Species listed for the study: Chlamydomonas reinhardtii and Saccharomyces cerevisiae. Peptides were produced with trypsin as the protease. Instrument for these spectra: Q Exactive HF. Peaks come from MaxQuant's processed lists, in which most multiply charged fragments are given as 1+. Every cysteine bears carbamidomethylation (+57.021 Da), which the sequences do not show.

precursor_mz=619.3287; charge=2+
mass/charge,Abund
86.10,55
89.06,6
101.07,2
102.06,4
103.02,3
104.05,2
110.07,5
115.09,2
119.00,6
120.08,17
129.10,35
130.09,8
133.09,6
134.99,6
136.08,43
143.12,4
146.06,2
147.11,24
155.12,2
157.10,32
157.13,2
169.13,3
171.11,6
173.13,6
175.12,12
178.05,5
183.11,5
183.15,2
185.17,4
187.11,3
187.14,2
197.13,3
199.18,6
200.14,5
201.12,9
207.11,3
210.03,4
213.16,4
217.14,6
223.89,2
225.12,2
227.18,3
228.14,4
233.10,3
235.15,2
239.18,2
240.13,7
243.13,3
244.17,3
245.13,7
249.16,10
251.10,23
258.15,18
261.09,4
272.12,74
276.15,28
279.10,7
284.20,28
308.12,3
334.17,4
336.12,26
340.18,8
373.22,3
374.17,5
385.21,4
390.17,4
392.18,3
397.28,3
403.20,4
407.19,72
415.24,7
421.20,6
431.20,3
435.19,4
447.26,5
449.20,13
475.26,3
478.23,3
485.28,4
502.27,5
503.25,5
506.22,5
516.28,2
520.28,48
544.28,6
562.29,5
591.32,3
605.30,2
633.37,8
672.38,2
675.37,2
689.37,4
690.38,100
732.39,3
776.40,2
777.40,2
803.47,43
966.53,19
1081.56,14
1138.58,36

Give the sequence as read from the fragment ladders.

From precursor m/z 619.3287 and charge 2+, the neutral mass comes to 1236.643 Da.

y ions read from the C-terminal end; the starting point is water plus a proton (19.018):
y1 147.11: +128.09 = K
y2 276.15: +129.04 = E
y3 407.19: +131.04 = M
y4 520.28: +113.09 = L/I
y5 633.37: +113.09 = L/I
y6 690.38: +57.01 = G
y7 803.47: +113.09 = L/I
y8 966.53: +163.06 = Y
y9 1081.56: +115.03 = D
y10 1138.58: +57.02 = G
From the final y ion to the full peptide (MH+): 99.07 = V

b fragments, read from the N-terminus, starting with one proton (1.007):
b? 157.10: +156.09 = possibly R, or G + V
b? 272.12: +115.02 = D
b? 435.19: +163.07 = Y
b? 605.30: +170.11 = possibly A + V, or G + L/I

The matching peptide is VGDYLGILMEK; 1236.642 Da is its calculated mass. The ladders do not distinguish L from I.

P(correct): 99%
Fragment matches:
* 86.10 = imm L/I
* 102.06 = imm E
* 104.05 = imm M
* 129.10 = a2
* 130.09 = y1-NH3
* 136.08 = imm Y
* 143.12 = int(LG-CO)
* 147.11 = y1
* 157.10 = b2
* 171.11 = int(LG)
* 199.18 = int(IL-CO)
* 217.14 = int(LM-CO)
* 227.18 = int(IL)
* 233.10 = int(ME-CO)
* 245.13 = int(LM)
* 251.10 = int(DY-CO)
* 258.15 = y2-H2O
* 261.09 = int(ME)
* 272.12 = b3
* 276.15 = y2
* 279.10 = int(DY)
* 284.20 = int(LGI)
* 334.17 = int(YLG)
* 336.12 = int(GDY)
* 374.17 = int(LME)
* 390.17 = y3-NH3
* 392.18 = int(DYL)
* 397.28 = int(LGIL)
* 407.19 = y3
* 415.24 = int(GILM)
* 435.19 = b4
* 447.26 = int(YLGI)
* 449.20 = int(GDYL)
* 475.26 = y8-NH3++
* 502.27 = y4-H2O
* 503.25 = y4-NH3
* 520.28 = y4
* 605.30 = b6
* 633.37 = y5
* 672.38 = y6-H2O
* 690.38 = y6
* 803.47 = y7
* 966.53 = y8
* 1081.56 = y9
* 1138.58 = y10